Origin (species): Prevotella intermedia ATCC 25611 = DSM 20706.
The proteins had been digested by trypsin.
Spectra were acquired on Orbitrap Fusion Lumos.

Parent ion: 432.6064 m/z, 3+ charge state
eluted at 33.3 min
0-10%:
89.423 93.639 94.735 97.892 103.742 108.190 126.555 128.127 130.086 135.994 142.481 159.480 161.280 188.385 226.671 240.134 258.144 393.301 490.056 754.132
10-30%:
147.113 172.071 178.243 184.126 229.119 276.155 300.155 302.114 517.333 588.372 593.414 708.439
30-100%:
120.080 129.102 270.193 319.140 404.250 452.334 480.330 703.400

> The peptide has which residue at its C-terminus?
The residue is lysine (K).

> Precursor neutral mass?
1294.797 Da, calculated as (m/z − 1.00728) × 3.

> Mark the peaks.
147.113 y1, 276.155 y2, 404.250 y3, 517.333 y4, 588.372 y5, 703.400 y6, 270.193 b2, 184.126 b3²⁺, 480.330 b4, 593.414 b5, 708.439 b6, 129.102 y1-H2O, 130.086 y1-NH3, 258.144 y2-H2O, 452.334 a4, 229.119 internal LD, 300.155 internal LDA

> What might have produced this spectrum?
RLPILDAIKEK
Posterior probability: 0.99

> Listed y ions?
y1, y2, y3, y4, y5 and y6.

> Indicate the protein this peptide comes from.
Lysine--tRNA ligase (lysS, A0A2D3L5L2), residues 324 to 334.